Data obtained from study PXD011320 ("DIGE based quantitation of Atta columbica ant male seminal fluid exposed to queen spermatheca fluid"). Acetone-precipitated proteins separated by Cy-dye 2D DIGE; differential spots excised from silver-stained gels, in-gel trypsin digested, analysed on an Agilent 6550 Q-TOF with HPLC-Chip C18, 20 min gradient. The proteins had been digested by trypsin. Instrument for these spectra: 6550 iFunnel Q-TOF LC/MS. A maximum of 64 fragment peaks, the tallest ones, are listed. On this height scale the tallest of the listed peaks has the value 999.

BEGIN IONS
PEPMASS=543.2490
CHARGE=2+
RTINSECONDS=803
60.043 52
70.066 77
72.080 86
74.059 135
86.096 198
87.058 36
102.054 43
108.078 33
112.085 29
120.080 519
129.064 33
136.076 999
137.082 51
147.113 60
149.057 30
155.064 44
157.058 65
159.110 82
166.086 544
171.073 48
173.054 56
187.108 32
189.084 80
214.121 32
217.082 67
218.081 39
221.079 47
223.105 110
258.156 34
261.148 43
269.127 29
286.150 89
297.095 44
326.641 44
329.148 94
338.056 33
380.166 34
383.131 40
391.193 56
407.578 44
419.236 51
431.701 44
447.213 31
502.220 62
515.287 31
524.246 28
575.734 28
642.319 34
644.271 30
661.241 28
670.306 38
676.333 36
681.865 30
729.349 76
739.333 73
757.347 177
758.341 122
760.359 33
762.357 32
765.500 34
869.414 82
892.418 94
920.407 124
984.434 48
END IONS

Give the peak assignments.
166.09 y1 +F, 329.15 y2 +Y, 869.41 y7, 984.43 y8 +D, 217.08 b2 +TD, 502.22 b4 +ER, 670.31 b6 +PA, 757.35 b7 +S, 920.41 b8 +Y, 739.33 b7-H2O, 74.06 a1, 189.08 a2, 642.32 a6, 729.35 a7, 892.42 a8, 258.16 int. ER-CO, 286.15 int. ER, 70.07 P immonium, 102.05 E immonium, 112.09 R-NH3 immonium, 120.08 F immonium, 136.08 Y immonium

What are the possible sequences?
TDERPASYF
P(correct): 99%
Lower-ranked matches: n/a

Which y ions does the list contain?
y1, y2, y7 and y8.

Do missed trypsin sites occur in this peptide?
No missed cleavages.

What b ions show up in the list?
b2, b4, b6, b7 and b8.

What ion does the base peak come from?
Assignment for m/z 136.076: Y immonium, i.e. the immonium ion of tyrosine.